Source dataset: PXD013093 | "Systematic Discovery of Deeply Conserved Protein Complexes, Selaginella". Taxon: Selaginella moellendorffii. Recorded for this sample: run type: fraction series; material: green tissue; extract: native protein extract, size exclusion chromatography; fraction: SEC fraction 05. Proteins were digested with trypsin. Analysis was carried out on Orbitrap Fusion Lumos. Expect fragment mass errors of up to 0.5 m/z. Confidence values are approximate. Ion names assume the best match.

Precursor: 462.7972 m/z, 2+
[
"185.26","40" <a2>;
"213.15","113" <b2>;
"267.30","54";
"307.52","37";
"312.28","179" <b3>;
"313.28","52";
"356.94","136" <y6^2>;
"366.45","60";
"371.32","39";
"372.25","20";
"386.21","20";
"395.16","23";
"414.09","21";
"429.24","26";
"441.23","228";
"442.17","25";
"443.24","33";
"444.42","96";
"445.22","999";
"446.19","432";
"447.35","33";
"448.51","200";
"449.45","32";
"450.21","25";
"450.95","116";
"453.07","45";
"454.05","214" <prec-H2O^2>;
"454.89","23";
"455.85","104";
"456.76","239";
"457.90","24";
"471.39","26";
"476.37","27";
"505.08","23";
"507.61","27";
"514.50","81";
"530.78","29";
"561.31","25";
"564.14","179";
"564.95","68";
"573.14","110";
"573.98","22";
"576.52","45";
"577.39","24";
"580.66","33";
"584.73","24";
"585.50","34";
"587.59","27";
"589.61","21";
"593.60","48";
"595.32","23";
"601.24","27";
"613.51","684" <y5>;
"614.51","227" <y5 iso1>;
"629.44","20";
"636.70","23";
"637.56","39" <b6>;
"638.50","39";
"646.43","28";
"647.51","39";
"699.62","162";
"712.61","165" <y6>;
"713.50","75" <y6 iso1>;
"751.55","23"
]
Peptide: VLVPVEIR (confidence 0.80)
Neutral mass: 923.580 Da